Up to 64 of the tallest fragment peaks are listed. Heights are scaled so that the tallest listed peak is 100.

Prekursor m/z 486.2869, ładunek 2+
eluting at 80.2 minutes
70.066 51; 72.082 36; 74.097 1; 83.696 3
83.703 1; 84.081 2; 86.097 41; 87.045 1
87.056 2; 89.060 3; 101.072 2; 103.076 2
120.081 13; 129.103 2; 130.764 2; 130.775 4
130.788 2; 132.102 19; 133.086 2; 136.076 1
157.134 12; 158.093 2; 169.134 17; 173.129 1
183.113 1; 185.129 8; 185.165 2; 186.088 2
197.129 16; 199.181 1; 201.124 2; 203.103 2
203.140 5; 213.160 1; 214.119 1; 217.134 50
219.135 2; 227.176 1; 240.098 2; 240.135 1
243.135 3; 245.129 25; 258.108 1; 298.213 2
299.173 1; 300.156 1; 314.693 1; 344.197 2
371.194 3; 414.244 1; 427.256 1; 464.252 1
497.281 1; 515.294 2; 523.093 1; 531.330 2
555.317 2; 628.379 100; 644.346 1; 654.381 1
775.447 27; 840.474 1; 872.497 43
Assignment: VPFPRVGSL
Confidence: 99%
Modified residues: none | Cleavages seen: 6 of 8 | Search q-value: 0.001 | Protein match: Decreased expression in renal and prostate cancer protein (DERPC, P0CG12) | Neutral mass: 970.559 Da | Residues the ladder does not order: R5-G7
Fragment assignments: 132.102 [y1] | 219.135 [y2] | 531.330 [y5] | 628.379 [y6] | 314.693 [y6 2+] | 775.447 [y7] | 872.497 [y8] | 197.129 [b2] | 344.197 [b3] | 840.474 [b8] | 201.124 [y2-H2O] | 169.134 [a2] | 217.134 [internal-PF-CO] | 245.129 [internal-PF] | 497.281 [internal-PRVGS] | 70.066 [P immonium] | 72.082 [V immonium] | 86.097 [L/I immonium] | 120.081 [F immonium]

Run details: The sample derives from Homo sapiens. No protease digestion was performed before the peptides were measured. For these measurements the instrument was Q Exactive HF.